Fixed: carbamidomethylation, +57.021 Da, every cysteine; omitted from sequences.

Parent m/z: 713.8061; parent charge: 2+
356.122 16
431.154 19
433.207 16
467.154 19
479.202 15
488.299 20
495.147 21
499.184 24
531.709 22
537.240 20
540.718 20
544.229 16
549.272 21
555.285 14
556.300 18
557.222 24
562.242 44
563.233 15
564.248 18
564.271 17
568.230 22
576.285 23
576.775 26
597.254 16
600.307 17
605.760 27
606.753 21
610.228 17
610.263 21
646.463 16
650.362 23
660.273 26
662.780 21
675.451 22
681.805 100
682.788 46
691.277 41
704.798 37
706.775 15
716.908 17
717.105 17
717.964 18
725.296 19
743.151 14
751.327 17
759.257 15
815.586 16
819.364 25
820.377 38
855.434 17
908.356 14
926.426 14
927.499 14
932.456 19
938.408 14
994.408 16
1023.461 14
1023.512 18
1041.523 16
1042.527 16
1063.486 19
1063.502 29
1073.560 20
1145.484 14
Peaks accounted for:
mz,ion
433.207,y3 +EER
562.242,y4 +E
691.277,y5 +E
819.364,y6 +K
932.456,y7 +L
1063.502,y8 +M
495.147,b4
994.408,b8
544.229,y4-H2O
431.154,b4-CH4SO
467.154,a4
681.805,prec-CH4SO++
704.798,prec-H2O++
Putative IDs:
1) M[+15.9949]TDMLKEEEER (0.80)
2) MTDM[+15.9949]LKEEEER (0.15)
These differ only in where the modification sits.
Observed mass: 1425.598 Da

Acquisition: Recorded for this sample: organism: Macaca fascicularis; material: sperm. Enzyme: trypsin. Data acquired on timsTOF Pro.